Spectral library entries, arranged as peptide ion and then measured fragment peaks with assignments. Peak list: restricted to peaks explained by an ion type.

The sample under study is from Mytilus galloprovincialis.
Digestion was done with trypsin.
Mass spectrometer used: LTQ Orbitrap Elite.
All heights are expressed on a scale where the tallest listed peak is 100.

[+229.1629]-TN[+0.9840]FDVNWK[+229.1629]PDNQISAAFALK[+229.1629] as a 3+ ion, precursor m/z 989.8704
	[120.080, 5] (immonium F)
	[159.090, 5] (immonium W)
	[230.169, 100] (tag ion)
	[303.221, 7] (a1)
	[331.216, 14] (b1)
	[376.273, 27] (y1)
	[446.242, 71] (b2)
	[455.185, 8] (int. PDNQ)
	[489.356, 16] (y2)
	[560.393, 11] (y3)
	[707.461, 14] (y4)
	[708.333, 22] (b4)
	[778.495, 10] (y5)
	[807.405, 8] (b5)
	[849.531, 6] (y6)
	[921.443, 19] (b6)
	[936.565, 17] (y7)
	[1107.527, 6] (b7)
	[1231.614, 5] (b18-NH3++)
	[1503.827, 12] (y12)
Match probability: 0.99

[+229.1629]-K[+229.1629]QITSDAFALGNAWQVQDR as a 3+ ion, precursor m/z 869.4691
	[120.080, 14] (immonium F)
	[175.118, 24] (y1)
	[230.169, 17] (tag ion)
	[315.143, 6] (int. WQ)
	[356.190, 5] (int. QVQ)
	[517.268, 6] (y4)
	[587.423, 5] (b1)
	[645.327, 12] (y5)
	[715.485, 18] (b2)
	[828.562, 11] (b3)
	[831.403, 13] (y6)
	[901.615, 5] (a4)
	[902.436, 8] (y7)
	[929.605, 7] (b4)
	[1016.485, 10] (y8)
	[1056.470, 5] (y9-NH3)
	[1073.504, 34] (y9)
	[1131.668, 100] (b6)
	[1186.587, 15] (y10)
	[1202.705, 44] (b7)
	[1257.625, 17] (y11)
	[1349.766, 22] (b8)
	[1404.679, 10] (y12)
	[1420.809, 13] (b9)
	[1475.711, 6] (y13)
Match probability: 0.99

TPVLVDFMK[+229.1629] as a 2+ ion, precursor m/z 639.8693
	[120.080, 17] (immonium F)
	[171.112, 22] (a2)
	[199.107, 39] (b2)
	[230.170, 100] (tag ion)
	[298.176, 46] (b3)
	[310.212, 16] (int. PVL)
	[376.275, 55] (y1)
	[411.259, 18] (b4)
	[507.315, 25] (y2)
	[654.383, 41] (y3)
	[769.410, 58] (y4)
	[868.479, 53] (y5)
	[981.558, 35] (y6)
	[1080.625, 14] (y7)
Match probability: 0.99

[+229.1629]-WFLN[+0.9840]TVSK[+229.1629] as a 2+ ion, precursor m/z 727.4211
	[120.080, 5] (immonium F)
	[159.090, 10] (immonium W)
	[230.168, 100] (tag ion)
	[376.273, 11] (y1)
	[388.252, 17] (a1)
	[416.246, 29] (b1)
	[463.304, 12] (y2)
	[535.319, 8] (a2)
	[545.306, 3] (b2-H2O)
	[562.372, 8] (y3)
	[563.314, 20] (b2)
	[663.419, 28] (y4)
	[676.395, 8] (b3)
	[778.443, 17] (y5)
	[791.423, 22] (b4)
	[891.532, 5] (y6)
	[1038.585, 4] (y7)
Match probability: 0.99